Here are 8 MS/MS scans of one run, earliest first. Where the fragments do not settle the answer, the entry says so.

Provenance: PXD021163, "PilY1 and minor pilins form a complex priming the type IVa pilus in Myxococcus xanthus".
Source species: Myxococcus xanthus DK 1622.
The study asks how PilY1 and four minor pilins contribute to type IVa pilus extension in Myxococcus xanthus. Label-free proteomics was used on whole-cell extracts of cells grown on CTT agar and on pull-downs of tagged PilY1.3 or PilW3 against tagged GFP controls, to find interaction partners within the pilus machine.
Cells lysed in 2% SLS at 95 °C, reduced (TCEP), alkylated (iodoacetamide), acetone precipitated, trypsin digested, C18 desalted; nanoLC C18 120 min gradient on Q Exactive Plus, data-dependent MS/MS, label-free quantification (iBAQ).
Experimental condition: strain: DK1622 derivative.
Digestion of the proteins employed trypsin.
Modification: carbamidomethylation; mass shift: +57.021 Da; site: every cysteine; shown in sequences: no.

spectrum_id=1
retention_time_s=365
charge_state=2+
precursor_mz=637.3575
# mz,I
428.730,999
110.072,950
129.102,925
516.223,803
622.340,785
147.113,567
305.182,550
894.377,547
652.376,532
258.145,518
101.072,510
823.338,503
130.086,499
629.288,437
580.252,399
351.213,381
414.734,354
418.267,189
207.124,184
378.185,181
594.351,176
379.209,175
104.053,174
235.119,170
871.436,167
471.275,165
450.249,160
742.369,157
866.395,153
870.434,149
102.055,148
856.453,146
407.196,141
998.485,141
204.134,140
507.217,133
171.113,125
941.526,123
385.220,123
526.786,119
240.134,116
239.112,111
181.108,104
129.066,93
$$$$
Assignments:
m/z 110.07: imm(H)
m/z 129.10: y(1)-H2O
m/z 130.09: y(1)-NH3
m/z 147.11: y(1)
m/z 204.13: y(2)
m/z 305.18: y(3)
m/z 418.27: y(4)
m/z 428.73: b(8)(2+)
m/z 526.79: b(10)-H2O(2+)
m/z 594.35: a(6)
m/z 622.34: b(6)
m/z 652.38: y(6)
m/z 856.45: b(8)
Proposed sequence: RTAHGVPHITGK
Confidence: very likely, 90%
Other contenders: none in contention
Molecular formula: C55H92N20O15 | Bonds covered: 5 of 11 | Residues the ladder does not order: R1-V6, P7-H8

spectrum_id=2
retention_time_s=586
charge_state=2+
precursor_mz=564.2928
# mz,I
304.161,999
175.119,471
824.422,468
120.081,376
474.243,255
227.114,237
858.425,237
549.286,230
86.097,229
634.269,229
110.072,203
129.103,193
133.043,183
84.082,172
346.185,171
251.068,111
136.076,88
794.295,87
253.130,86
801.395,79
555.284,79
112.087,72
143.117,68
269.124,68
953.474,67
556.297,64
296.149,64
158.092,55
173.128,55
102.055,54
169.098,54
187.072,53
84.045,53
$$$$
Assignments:
m/z 84.05: imm(E-H2O)
m/z 84.08: imm(K-NH3)
m/z 102.06: imm(E)
m/z 112.09: imm(R-NH3)
m/z 136.08: imm(Y)
m/z 158.09: y(1)-NH3
m/z 175.12: y(1)
m/z 304.16: y(2)
m/z 555.28: precursor-H2O(2+)
m/z 824.42: b(7)
m/z 953.47: b(8)
Proposed sequence: KVYAAYQER
Confidence: long shot, 30%
Other contenders: none in contention

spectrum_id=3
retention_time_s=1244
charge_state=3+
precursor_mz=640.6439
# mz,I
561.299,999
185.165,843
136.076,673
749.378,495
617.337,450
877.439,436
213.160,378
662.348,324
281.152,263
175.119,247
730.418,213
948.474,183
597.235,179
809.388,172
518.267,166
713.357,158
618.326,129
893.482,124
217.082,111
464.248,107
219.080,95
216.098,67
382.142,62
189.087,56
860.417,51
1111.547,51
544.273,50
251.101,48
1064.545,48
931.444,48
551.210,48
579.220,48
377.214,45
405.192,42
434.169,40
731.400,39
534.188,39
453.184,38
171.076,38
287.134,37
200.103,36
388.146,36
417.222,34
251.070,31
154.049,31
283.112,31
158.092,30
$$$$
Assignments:
m/z 136.08: imm(Y)
m/z 158.09: y(1)-NH3
m/z 171.08: int ST-H2O
m/z 175.12: y(1)
m/z 185.17: a(2)
m/z 189.09: int ST
m/z 200.10: int QA
m/z 213.16: b(2)
m/z 216.10: int SQ
m/z 219.08: int AM[+15.9949]
m/z 251.10: int YS
m/z 281.15: y(5)(2+)
m/z 287.13: int SQA
m/z 377.21: y(3)
m/z 382.14: int AM[+15.9949]Y
m/z 434.17: int SQAM[+15.9949]
m/z 464.25: y(4)
m/z 544.27: y(5)-NH3
m/z 561.30: y(5)
m/z 662.35: b(6)
m/z 749.38: y(7)
m/z 809.39: b(7)
m/z 860.42: y(8)-NH3
m/z 877.44: y(8)
m/z 931.44: y(9)-NH3
m/z 948.47: y(9)
m/z 1111.55: y(10)
Proposed sequence: VIYSQAM[+15.9949]YAQSTPSTTR
Confidence: near certain, 99%
Other contenders: none in contention
Molecular formula: C82H130N22O29S | Bonds covered: 10 of 16 | Residues the ladder does not order: V1-I2, Y3-A6, S11-T12
Probable co-eluting peptide: SEGNYIVTGANR (2+), giving b(2) 217.08, b(4) 388.15, y(4) 417.22, y(5) 518.27, b(5) 551.21, y(6) 617.34, y(7) 730.42, y(8) 893.48, y(10) 1064.55

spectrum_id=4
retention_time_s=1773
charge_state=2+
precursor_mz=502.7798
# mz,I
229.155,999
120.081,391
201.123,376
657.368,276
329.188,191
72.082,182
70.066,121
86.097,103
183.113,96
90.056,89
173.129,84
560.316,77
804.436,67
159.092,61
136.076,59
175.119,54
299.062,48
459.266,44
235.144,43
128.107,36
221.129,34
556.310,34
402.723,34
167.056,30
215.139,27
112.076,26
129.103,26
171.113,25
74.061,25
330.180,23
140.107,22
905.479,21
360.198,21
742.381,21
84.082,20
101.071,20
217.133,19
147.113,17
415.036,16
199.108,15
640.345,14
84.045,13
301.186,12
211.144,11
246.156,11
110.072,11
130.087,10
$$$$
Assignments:
m/z 70.07: imm(P)
m/z 72.08: imm(V)
m/z 74.06: imm(T)
m/z 120.08: imm(F)
m/z 171.11: int PT-CO
m/z 173.13: a(2)
m/z 175.12: y(1)
m/z 183.11: b(2)-H2O
m/z 199.11: int PT
m/z 201.12: b(2)
m/z 246.16: y(2)
m/z 329.19: y(6)(2+)
m/z 330.18: b(3)-H2O
m/z 360.20: y(3)
m/z 402.72: y(7)(2+)
m/z 459.27: y(4)
m/z 560.32: y(5)
m/z 640.35: y(6)-NH3
m/z 657.37: y(6)
m/z 742.38: b(7)-NH3
m/z 804.44: y(7)
m/z 905.48: y(8)
Proposed sequence: VTFPTVNAR
Confidence: near certain, 99%
Other contenders: none in contention
Molecular formula: C45H73N13O13 | Bonds covered: 8 of 8 | Residues the ladder does not order: none

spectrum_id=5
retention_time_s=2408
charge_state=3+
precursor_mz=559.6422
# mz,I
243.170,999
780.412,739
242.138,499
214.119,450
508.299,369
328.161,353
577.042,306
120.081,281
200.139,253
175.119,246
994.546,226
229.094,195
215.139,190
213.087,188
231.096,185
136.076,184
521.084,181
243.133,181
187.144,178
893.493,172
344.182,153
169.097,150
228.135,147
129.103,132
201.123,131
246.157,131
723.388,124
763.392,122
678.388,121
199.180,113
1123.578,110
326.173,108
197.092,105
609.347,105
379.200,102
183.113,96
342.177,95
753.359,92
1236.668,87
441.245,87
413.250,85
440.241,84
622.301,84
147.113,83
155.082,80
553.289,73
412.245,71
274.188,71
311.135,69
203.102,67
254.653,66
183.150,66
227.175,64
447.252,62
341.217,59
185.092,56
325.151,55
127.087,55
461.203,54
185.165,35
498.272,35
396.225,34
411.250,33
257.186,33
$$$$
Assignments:
m/z 175.12: y(1)
m/z 197.09: b(2)-NH3
m/z 214.12: b(2)
m/z 254.65: y(4)(2+)
m/z 274.19: y(2)
m/z 311.14: b(3)-NH3
m/z 326.17: int LET-H2O
m/z 328.16: b(3)
m/z 341.22: int NIL
m/z 342.18: int NNI
m/z 344.18: int LET
m/z 411.25: y(3)
m/z 413.25: a(4)
m/z 441.25: b(4)
m/z 447.25: y(8)(2+)
m/z 508.30: y(4)
m/z 553.29: y(10)-H2O(2+)
m/z 609.35: y(5)
m/z 723.39: y(6)
m/z 763.39: y(7)-NH3
m/z 780.41: y(7)
m/z 893.49: y(8)
m/z 994.55: y(9)
m/z 1123.58: y(10)
m/z 1236.67: y(11)
Proposed sequence: VNNILETIGNTPHVR
Confidence: near certain, 99%
Other contenders: none in contention
Molecular formula: C72H121N23O23 | Bonds covered: 13 of 14 | Residues the ladder does not order: V1-N2

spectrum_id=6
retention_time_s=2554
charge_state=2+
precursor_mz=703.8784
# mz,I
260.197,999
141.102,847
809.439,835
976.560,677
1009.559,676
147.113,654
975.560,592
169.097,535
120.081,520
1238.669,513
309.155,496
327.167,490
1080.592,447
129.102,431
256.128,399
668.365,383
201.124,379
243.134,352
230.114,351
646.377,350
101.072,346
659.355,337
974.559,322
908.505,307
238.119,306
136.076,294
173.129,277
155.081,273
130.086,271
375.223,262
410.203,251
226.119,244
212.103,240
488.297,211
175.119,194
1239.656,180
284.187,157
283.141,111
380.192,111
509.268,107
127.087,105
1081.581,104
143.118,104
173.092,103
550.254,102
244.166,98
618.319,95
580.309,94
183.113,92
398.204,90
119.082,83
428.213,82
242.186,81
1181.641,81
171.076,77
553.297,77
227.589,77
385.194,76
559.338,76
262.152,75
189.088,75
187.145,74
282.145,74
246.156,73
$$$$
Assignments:
m/z 127.09: int PG-CO
m/z 129.10: y(1)-H2O
m/z 130.09: y(1)-NH3
m/z 136.08: imm(Y)
m/z 141.10: a(2)
m/z 147.11: y(1)
m/z 155.08: int PG
m/z 169.10: b(2)
m/z 173.09: int TA
m/z 173.13: int TV-CO
m/z 183.11: int TV-H2O
m/z 201.12: int TV
m/z 212.10: int GTA-H2O
m/z 226.12: b(3)
m/z 230.11: int GTA
m/z 238.12: int PGT-H2O
m/z 242.19: y(2)-H2O
m/z 256.13: int PGT
m/z 260.20: y(2)
m/z 309.16: b(4)-H2O
m/z 327.17: b(4)
m/z 375.22: y(3)
m/z 380.19: b(5)-H2O
m/z 398.20: b(5)
m/z 428.21: int PGTAT
m/z 580.31: b(7)-H2O
m/z 646.38: y(6)
m/z 659.36: y(13)-H2O(2+)
m/z 668.37: y(13)(2+)
m/z 809.44: y(7)
m/z 908.51: y(8)
m/z 1009.56: y(9)
m/z 1080.59: y(10)
m/z 1181.64: y(11)
m/z 1238.67: y(12)
Proposed sequence: APGTATVYSALDLK
Confidence: near certain, 99%
Other contenders: none in contention
Molecular formula: C63H103N15O21 | Bonds covered: 11 of 13 | Residues the ladder does not order: S9-L11

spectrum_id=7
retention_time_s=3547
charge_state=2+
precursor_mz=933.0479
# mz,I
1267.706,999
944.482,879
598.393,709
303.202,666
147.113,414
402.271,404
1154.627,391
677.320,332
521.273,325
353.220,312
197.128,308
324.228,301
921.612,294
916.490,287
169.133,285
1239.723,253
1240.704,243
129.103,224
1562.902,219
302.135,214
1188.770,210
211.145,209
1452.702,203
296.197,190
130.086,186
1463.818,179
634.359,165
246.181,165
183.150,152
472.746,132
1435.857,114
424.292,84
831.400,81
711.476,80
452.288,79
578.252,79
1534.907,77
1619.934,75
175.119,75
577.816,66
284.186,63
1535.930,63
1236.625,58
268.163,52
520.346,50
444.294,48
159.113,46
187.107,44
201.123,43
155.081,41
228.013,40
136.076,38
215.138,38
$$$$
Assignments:
m/z 129.10: y(1)-H2O
m/z 130.09: y(1)-NH3
m/z 136.08: imm(Y)
m/z 147.11: y(1)
m/z 155.08: int PG
m/z 169.13: int VP-CO
m/z 183.15: int IP-CO
m/z 197.13: int VP
m/z 211.15: int IP
m/z 246.18: y(2)
m/z 268.16: int PGI
m/z 296.20: int PVV
m/z 303.20: y(3)
m/z 324.23: int IPI
m/z 353.22: int PVVG
m/z 402.27: y(4)
m/z 452.29: int PVVGV
m/z 472.75: b(8)(2+)
m/z 520.35: int PILPV
m/z 521.27: b(9)(2+)
m/z 577.82: b(10)(2+)
m/z 578.25: b(4)
m/z 598.39: y(6)
m/z 634.36: b(11)(2+)
m/z 677.32: b(5)
m/z 711.48: y(7)
m/z 831.40: b(7)
m/z 916.49: a(8)
m/z 921.61: y(9)
m/z 944.48: b(8)
m/z 1154.63: b(10)
m/z 1188.77: y(12)
m/z 1267.71: b(11)
m/z 1463.82: b(13)
m/z 1534.91: a(14)
m/z 1562.90: b(14)
m/z 1619.93: b(15)
Proposed sequence: REYEVPGIPILPVVGVK
Confidence: near certain, 99%
Other contenders: none in contention
Molecular formula: C88H145N21O23 | Bonds covered: 11 of 16 | Residues the ladder does not order: R1-E4, P6-G7, P12-V13

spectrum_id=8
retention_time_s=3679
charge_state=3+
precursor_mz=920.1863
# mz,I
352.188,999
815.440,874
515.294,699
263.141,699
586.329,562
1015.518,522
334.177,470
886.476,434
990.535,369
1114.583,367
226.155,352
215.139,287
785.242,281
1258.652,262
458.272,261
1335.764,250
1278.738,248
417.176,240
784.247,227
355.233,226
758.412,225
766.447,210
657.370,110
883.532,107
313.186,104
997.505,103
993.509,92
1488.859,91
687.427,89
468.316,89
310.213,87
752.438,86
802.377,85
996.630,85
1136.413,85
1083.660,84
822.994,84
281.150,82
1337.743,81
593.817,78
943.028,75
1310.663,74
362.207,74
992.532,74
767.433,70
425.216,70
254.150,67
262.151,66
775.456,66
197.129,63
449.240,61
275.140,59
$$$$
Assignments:
m/z 197.13: b(2)-H2O
m/z 215.14: b(2)
m/z 226.16: int PK
m/z 254.15: int GPV
m/z 262.15: y(2)
m/z 310.21: int PVL
m/z 313.19: int SPK
m/z 362.21: b(3)
m/z 449.24: b(4)
m/z 458.27: y(4)
m/z 515.29: y(5)
m/z 586.33: y(6)
m/z 657.37: y(7)
m/z 758.41: y(8)
m/z 766.45: b(15)(2+)
m/z 815.44: y(9)
m/z 822.99: b(16)(2+)
m/z 886.48: y(10)
m/z 943.03: y(20)(2+)
m/z 997.51: y(11)-H2O
m/z 1015.52: y(11)
m/z 1114.58: y(12)
m/z 1278.74: b(12)
m/z 1335.76: b(13)
Proposed sequence: TLFSLSPKPPPIGPVLVEAGTAAGPVSR
Confidence: near certain, 99%
Other contenders: none in contention
Molecular formula: C127H208N32O36 | Bonds covered: 17 of 27 | Residues the ladder does not order: T1-L2, L5-K8, P9-I12, P14-V15, P25-V26, S27-R28